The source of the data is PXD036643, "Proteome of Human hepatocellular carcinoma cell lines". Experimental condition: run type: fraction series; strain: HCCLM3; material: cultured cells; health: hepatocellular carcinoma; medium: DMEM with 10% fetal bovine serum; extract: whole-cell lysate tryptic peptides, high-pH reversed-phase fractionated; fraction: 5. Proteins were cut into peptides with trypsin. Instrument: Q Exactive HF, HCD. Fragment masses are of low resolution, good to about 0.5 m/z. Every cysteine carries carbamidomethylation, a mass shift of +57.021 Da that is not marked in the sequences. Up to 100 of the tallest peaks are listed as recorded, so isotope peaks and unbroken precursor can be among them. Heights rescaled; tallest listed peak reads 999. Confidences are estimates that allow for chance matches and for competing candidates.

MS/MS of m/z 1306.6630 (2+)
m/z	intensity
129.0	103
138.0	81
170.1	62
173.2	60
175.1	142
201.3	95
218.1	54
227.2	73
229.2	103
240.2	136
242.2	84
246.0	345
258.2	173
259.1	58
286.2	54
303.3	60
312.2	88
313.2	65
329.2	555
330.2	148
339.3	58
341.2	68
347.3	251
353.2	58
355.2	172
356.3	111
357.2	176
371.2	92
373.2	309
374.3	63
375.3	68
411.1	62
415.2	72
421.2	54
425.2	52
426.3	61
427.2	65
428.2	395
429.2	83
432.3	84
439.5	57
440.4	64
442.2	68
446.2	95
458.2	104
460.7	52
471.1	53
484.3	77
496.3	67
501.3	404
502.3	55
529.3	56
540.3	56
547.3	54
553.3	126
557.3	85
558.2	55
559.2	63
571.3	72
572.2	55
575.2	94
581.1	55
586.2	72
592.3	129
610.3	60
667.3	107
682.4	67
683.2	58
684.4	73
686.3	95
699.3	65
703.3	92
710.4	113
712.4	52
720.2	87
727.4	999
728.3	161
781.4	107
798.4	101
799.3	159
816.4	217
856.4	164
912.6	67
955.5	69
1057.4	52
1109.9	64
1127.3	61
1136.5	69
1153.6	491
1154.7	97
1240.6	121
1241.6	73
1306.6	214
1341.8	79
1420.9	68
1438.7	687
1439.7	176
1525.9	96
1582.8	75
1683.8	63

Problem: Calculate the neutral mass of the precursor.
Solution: 2611.311 Da = 2 × (m/z − 1.00728).

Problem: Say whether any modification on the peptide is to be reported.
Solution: No, there is none to report.

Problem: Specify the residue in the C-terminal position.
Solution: Arginine, symbol R.

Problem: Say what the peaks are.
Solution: 727.4 y6+, 1438.7 y13+, 329.2 b3-H2O+, 1153.6 y10+, 501.3 y4+, 428.2 b4-H2O+, 246.0 b2+, 373.2 y3+, 347.3 b3+, 816.4 b7+, 1439.7 y13+ M+1, 258.2 y2-H2O+, 355.2 y3-H2O+, 856.4 y7+, 728.3 y6+ M+1, 799.3 b7-NH3+, 175.1 y1+, 1240.6 y11+, 710.4 y6-NH3+, 229.2 b2-NH3+, 798.4 b7-H2O+, 1154.7 y10+ M+1, 1525.9 y14+, 686.3 b6-NH3+, 446.2 b4+, 575.2 b5+, 703.3 b6+, 720.2 y13++, 557.3 b5-H2O+, 1341.8 y12+, 484.3 y4-NH3+, 1582.8 y15+, 1241.6 y11+ M+1, 955.5 y8+, 1136.5 y10-NH3+, 912.6 b8-NH3+, 374.3 y3+ M+1, 1683.8 y16+, 502.3 y4+ M+1, 218.1 a2+, 547.3 a5+

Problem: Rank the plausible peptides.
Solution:
1. NMTVEQLLTGSPTSPTVEPEKPTR (prob. 99%)

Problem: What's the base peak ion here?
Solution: For m/z 727.4, the assignment is y6+: the last 6 residues (PEKPTR), charge 1+.